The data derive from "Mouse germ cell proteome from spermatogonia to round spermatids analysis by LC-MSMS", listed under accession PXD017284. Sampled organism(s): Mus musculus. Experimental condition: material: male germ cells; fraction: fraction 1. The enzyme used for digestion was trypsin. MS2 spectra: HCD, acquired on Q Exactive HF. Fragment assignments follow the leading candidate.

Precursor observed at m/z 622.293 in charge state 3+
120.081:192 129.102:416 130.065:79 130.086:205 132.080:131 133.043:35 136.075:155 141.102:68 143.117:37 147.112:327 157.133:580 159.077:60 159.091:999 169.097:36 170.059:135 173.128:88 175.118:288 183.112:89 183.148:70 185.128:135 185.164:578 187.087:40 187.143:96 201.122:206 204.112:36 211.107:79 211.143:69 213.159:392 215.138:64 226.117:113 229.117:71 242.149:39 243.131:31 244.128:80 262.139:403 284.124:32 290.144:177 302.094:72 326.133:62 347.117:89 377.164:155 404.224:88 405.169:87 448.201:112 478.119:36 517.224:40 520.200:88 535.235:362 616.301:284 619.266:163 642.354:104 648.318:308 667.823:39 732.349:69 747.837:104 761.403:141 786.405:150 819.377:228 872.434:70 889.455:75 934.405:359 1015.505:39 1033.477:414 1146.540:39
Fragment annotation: 129.102 is y1-H2O, 130.086 is y1-NH3, 133.043 is imm C(cam), 147.112 is y1, 157.133 is a2, 159.077 is int. SA, 159.091 is imm W, 173.128 is int. LS-CO, 183.112 is int. LS-H2O, 185.128 is b2, 201.122 is int. LS, 242.149 is int. QI, 244.128 is y2-H2O, 262.139 is y2, 347.117 is int. WC(cam), 377.164 is y3, 448.201 is y4, 478.119 is int. C(cam)SDD, 517.224 is y5-H2O, 535.235 is y5, 648.318 is y6, 667.823 is y12 2+, 747.837 is y13 2+, 761.403 is y7, 872.434 is y8-NH3, 889.455 is y8
Proposed peptides:
#1 ALWC(cam)SDDKQILSADDK: 99%
Modifications: carbamidomethylation on C4; Molecular formula: C79H125N21O29S; Calculated monoisotopic mass: 1863.8673 Da; Matched intensity: 50%; Backbone bonds with an ion: 11 of 15; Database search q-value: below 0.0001; From protein: Serine-threonine kinase receptor-associated protein (Strap, Q9Z1Z2); Order taken from the database: A1-L2, S5-K8